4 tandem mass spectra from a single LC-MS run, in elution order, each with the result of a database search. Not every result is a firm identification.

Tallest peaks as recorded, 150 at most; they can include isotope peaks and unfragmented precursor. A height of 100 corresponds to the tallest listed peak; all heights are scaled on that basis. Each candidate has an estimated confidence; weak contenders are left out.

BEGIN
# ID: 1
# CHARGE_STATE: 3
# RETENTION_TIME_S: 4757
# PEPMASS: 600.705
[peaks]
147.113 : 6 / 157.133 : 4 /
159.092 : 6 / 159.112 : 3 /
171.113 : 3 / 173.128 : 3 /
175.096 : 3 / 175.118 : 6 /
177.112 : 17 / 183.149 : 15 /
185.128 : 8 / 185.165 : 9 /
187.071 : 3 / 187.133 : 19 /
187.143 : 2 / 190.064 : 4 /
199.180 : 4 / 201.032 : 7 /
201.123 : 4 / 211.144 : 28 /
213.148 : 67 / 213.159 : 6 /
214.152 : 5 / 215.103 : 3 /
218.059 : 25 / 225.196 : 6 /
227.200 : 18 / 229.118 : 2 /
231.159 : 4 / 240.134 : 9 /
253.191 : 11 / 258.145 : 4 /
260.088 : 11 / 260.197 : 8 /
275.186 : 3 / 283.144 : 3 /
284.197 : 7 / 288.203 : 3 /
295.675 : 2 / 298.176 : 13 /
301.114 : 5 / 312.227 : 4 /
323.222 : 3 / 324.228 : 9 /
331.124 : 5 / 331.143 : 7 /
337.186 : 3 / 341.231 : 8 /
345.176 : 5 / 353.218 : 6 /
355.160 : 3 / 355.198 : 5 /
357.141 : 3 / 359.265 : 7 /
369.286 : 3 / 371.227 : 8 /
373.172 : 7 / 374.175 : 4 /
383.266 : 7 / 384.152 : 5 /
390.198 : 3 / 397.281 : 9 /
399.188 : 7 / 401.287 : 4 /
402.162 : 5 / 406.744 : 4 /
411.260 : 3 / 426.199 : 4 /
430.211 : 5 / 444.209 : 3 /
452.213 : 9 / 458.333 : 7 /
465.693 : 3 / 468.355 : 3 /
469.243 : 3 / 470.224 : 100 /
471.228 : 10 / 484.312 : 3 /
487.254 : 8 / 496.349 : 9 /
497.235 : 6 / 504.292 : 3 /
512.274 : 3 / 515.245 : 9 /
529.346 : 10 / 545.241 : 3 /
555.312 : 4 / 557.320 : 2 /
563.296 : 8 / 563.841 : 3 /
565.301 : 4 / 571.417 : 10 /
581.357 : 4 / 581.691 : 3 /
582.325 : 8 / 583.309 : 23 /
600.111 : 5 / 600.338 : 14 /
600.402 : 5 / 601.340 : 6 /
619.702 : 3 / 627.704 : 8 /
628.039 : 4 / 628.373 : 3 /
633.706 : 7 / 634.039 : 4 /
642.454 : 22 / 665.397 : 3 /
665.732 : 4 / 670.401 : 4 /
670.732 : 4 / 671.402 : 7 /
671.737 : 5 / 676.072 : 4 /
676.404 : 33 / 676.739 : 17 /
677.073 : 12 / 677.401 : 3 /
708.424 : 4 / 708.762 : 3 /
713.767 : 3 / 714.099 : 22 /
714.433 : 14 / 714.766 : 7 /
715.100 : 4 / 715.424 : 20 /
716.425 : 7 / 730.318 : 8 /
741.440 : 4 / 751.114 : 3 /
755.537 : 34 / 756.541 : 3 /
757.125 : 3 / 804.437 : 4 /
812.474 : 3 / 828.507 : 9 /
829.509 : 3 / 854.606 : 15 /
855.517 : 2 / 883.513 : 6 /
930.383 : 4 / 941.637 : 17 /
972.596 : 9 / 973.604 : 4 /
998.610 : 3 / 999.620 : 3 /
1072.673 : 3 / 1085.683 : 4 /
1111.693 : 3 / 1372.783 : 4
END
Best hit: GKPH(cam)LVLGLLWQIIR
Probability correct: 15%
Next best: GK(cam)PHLVLGLLWQIIR 10%; (cam)-GKPHLVLGLLWQIIR 10%; none of these 65%
Positional isomers that this scan does not fully resolve.
Measured neutral mass: 1799.093 Da
Annotation under the best match: 159.092 (Imm-W), 175.118 (y1+), 288.203 (y2+), 295.675 (b5++), 401.287 (y3+), 529.346 (y4+), 671.402 (b6-H2O+), 715.424 (y5+), 716.425 (y5+ M+1), 828.507 (y6+), 829.509 (y6+ M+1), 972.596 (b9+), 973.604 (b9+ M+1), 998.610 (y8+), 999.620 (y8+ M+1), 1085.683 (b10+), 1111.693 (y9+)

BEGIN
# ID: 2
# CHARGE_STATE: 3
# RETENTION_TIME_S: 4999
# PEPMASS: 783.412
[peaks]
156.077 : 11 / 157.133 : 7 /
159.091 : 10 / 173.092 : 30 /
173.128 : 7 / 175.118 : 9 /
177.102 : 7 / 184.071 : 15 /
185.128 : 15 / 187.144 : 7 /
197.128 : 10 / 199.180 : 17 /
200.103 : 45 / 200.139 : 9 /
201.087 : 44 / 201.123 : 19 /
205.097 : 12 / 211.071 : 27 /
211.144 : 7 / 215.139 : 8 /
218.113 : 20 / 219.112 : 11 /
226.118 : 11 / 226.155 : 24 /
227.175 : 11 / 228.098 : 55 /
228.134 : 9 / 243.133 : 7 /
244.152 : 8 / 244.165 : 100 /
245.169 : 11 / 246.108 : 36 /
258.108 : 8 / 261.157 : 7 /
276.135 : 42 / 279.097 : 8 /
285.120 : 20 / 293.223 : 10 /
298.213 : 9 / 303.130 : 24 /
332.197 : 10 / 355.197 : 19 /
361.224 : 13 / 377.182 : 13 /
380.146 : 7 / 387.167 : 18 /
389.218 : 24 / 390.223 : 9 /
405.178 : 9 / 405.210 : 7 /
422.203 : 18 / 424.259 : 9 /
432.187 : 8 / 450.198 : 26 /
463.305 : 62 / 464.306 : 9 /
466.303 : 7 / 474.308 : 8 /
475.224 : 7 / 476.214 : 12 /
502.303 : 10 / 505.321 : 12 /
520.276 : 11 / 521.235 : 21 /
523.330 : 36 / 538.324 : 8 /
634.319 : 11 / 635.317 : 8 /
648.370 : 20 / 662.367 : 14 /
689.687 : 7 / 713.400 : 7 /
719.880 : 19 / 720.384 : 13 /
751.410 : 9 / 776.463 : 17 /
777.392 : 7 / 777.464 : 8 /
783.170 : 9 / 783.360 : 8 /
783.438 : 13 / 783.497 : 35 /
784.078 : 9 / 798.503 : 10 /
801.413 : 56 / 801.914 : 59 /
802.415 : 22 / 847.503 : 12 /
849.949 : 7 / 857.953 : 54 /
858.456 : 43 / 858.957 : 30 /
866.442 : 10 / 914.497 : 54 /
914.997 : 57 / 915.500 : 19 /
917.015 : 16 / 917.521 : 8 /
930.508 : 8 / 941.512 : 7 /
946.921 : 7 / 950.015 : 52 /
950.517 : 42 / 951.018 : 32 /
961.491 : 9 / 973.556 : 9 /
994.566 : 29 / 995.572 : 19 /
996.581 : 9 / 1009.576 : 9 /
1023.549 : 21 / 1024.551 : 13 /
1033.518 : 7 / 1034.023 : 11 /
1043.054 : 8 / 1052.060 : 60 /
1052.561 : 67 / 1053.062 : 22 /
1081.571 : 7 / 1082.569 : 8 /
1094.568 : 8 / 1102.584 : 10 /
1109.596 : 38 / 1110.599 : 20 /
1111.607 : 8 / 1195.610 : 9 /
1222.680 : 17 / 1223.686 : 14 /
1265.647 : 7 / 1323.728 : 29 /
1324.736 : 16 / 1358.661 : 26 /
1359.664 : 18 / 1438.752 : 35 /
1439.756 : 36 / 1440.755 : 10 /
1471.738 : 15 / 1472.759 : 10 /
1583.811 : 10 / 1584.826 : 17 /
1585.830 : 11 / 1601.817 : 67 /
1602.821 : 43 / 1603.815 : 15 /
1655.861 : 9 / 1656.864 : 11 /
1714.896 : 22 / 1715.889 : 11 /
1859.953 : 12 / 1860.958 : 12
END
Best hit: (cam)-STGFALIYDTLDFAKKFEPK
Probability correct: 70%
Next best: none of these 30%
Measured neutral mass: 2347.214 Da
Annotation: 157.133 (AL-CO internal), 177.102 (GF-CO internal), 185.128 (AL internal), 187.144 (TL-CO internal), 197.128 (TL-H2O internal), 199.180 (LI-CO internal), 200.139 (AK internal), 205.097 (GF internal), 215.139 (TL internal), 218.113 (a2+), 219.112 (FA internal), 226.155 (y2-H2O+), 227.175 (LI internal), 228.098 (b2-H2O+), 244.165 (y2+), 245.169 (y2+ M+1), 246.108 (b2+), 276.135 (GFA internal), 279.097 (YD internal), 285.120 (b3-H2O+), 298.213 (ALI internal), 303.130 (b3+), 332.197 (FAL internal), 355.197 (y3-H2O+), 377.182 (TGFA internal), 380.146 (YDT internal), 389.218 (GFAL internal), 390.223 (GFAL internal M+1), 405.210 (KFE internal), 422.203 (a4+), 424.259 (y7++), 432.187 (b4-H2O+), 450.198 (b4+), 520.276 (y4+), 521.235 (b5+), 634.319 (b6+), 635.317 (b6+ M+1), 648.370 (y5+), 662.367 (y11++), 719.880 (y12++), 720.384 (y12++ M+1), 776.463 (y6+), 777.464 (y6+ M+1), 801.413 (y13++), 801.914 (y13++ M+1), 802.415 (y13++ M+2), 847.503 (y7+), 857.953 (y14++), 858.456 (y14++ M+1), 858.957 (y14++ M+2), 914.497 (y15++), 914.997 (y15++ M+1), 915.500 (y15++ M+2), 950.015 (y16++), 950.517 (y16++ M+1), 951.018 (y16++ M+2), 994.566 (y8+), 995.572 (y8+ M+1), 996.581 (y8+ M+2), 1023.549 (y17++), 1043.054 (y18-H2O++), 1052.060 (y18++), 1052.561 (y18++ M+1), 1053.062 (y18++ M+2), 1102.584 (y19++), 1109.596 (y9+), 1110.599 (y9+ M+1), 1111.607 (y9+ M+2), 1222.680 (y10+), 1223.686 (y10+ M+1), 1323.728 (y11+), 1324.736 (y11+ M+1), 1438.752 (y12+), 1439.756 (y12+ M+1), 1440.755 (y12+ M+2), 1583.811 (y13-H2O+), 1584.826 (y13-H2O+ M+1), 1585.830 (y13-H2O+ M+2), 1601.817 (y13+), 1602.821 (y13+ M+1), 1603.815 (y13+ M+2), 1714.896 (y14+), 1715.889 (y14+ M+1)

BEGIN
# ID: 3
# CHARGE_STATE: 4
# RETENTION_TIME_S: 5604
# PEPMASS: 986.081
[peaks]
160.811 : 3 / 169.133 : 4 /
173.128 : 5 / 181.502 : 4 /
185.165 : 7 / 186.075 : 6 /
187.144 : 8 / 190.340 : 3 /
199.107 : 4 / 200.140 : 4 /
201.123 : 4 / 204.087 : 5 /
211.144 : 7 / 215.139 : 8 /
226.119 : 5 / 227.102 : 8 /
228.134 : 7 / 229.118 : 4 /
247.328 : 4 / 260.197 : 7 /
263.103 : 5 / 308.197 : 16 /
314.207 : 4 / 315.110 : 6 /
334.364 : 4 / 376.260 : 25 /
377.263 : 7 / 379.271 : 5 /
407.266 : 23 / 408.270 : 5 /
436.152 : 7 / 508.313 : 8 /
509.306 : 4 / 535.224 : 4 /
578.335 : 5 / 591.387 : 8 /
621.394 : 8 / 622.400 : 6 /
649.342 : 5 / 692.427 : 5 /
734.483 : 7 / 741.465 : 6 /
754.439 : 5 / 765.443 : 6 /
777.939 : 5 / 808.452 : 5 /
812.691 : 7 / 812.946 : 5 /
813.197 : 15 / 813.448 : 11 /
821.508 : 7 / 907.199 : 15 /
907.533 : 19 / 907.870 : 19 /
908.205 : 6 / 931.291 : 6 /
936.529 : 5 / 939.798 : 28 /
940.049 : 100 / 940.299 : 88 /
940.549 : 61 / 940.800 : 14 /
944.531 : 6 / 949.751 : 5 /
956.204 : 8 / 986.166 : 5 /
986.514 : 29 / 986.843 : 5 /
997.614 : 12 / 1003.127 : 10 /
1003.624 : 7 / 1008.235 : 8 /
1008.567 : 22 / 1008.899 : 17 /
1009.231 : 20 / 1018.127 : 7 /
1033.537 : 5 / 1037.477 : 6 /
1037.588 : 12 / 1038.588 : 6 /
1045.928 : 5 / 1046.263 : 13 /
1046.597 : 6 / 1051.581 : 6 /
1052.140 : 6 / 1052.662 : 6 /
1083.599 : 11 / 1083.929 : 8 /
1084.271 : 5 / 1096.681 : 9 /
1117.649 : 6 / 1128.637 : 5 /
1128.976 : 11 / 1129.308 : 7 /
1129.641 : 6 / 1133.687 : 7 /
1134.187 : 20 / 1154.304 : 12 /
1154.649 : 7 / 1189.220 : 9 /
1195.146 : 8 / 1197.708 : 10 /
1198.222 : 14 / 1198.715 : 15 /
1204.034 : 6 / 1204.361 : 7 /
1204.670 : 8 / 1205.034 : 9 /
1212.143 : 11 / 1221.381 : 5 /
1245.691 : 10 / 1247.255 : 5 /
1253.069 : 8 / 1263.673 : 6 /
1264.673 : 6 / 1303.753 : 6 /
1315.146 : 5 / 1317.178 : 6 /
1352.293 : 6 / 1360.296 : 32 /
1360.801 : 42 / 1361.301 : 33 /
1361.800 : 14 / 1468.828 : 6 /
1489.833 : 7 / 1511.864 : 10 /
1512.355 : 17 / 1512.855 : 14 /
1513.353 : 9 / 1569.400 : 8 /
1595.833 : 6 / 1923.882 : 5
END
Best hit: LAPPLVTLLSSEPEVQYVALRNINLIVQKRPDILK with an M+1 precursor
Probability correct: 90%
Modifications: none
Backbone bonds with an ion: 15 of 34
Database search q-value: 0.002
Taxon: Drosophila melanogaster
Measured neutral mass: 3940.295 Da (M+1 peak)
Annotation: 187.144 (y3++), 260.197 (y2+), 591.387 (b6+), 692.427 (b7+), 741.465 (y6+), 907.199 (y23+++), 907.533 (y23+++ M+1), 907.870 (y23+++ M+2), 908.205 (y23+++ M+3), 939.798 (y33++++), 940.049 (y33++++ M+1), 940.299 (y33++++ M+2), 940.549 (y33++++ M+3), 997.614 (y8+), 1008.235 (y26+++), 1008.567 (y26+++ M+1), 1008.899 (y26+++ M+2), 1009.231 (y26+++ M+3), 1045.928 (y27+++), 1046.263 (y27+++ M+1), 1046.597 (y27+++ M+2), 1052.140 (y18++), 1096.681 (y9+), 1133.687 (y19++), 1134.187 (y19++ M+1), 1189.220 (y20-NH3++), 1197.708 (y20++), 1247.255 (y21++), 1360.296 (y23++), 1360.801 (y23++ M+1), 1361.301 (y23++ M+2), 1361.800 (y23++ M+3), 1511.864 (y26++), 1512.355 (y26++ M+1), 1512.855 (y26++ M+2), 1513.353 (y26++ M+3)

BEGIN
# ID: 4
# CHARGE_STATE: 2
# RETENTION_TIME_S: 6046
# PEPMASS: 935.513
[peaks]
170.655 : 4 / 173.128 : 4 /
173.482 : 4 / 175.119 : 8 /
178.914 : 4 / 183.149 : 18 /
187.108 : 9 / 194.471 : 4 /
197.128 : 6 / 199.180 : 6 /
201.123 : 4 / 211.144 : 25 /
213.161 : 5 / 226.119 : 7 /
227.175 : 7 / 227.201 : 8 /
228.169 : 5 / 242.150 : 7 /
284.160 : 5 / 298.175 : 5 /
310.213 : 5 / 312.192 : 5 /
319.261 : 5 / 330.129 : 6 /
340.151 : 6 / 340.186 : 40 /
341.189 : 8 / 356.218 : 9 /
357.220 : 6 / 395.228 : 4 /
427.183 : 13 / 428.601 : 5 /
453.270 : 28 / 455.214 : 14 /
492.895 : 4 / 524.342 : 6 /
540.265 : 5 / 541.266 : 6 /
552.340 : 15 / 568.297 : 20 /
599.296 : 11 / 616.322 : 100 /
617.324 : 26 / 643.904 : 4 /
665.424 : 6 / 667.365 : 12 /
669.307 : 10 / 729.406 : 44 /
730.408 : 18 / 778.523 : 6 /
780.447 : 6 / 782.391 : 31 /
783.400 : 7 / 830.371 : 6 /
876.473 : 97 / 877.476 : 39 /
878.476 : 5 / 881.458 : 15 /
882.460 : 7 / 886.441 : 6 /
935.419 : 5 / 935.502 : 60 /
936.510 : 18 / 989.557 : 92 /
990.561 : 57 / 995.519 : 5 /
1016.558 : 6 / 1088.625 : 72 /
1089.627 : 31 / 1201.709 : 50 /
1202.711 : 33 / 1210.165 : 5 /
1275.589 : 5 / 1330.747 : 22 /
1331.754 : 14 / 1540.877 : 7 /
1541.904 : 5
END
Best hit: DVDPLELVLFLPALC(cam)R
Probability correct: 99%
Modifications: carbamidomethylation on C15
Backbone bonds with an ion: 10 of 15
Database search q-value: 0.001
Taxon: Drosophila melanogaster
Measured neutral mass: 1869.011 Da
Peptide ends: one end was not made by the enzyme
Annotation: 175.119 (y1+), 183.149 (PL-CO internal), 187.108 (a2+), 211.144 (PL internal), 213.161 (LV internal), 330.129 (b3+), 340.186 (PLE internal), 341.189 (PLE internal M+1), 356.218 (LEL internal), 427.183 (b4+), 453.270 (PLEL internal), 455.214 (DPLE internal), 540.265 (b5+), 552.340 (PLELV internal), 599.296 (y5-NH3+), 616.322 (y5+), 617.324 (y5+ M+1), 665.424 (PLELVL internal), 669.307 (b6+), 729.406 (y6+), 730.408 (y6+ M+1), 782.391 (b7+), 783.400 (b7+ M+1), 876.473 (y7+), 877.476 (y7+ M+1), 878.476 (y7+ M+2), 881.458 (b8+), 882.460 (b8+ M+1), 935.502 (precursor++), 989.557 (y8+), 990.561 (y8+ M+1), 1088.625 (y9+), 1089.627 (y9+ M+1), 1201.709 (y10+), 1202.711 (y10+ M+1), 1330.747 (y11+), 1331.754 (y11+ M+1), 1540.877 (y13+)

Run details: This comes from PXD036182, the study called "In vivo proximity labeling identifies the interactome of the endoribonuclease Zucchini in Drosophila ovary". Source organism: Drosophila melanogaster. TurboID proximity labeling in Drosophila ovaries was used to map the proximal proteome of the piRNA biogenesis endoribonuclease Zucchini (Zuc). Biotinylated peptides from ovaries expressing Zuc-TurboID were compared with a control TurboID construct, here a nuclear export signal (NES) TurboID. Recorded for this sample: material: ovary; genotype: transgenic Zucchini-TurboID; treatment: bait: Zucchini-TurboID; extract: streptavidin-enriched biotinylated peptides. Protease for the digest: trypsin. Tandem mass spectra were obtained on Orbitrap Eclipse by means of HCD fragmentation.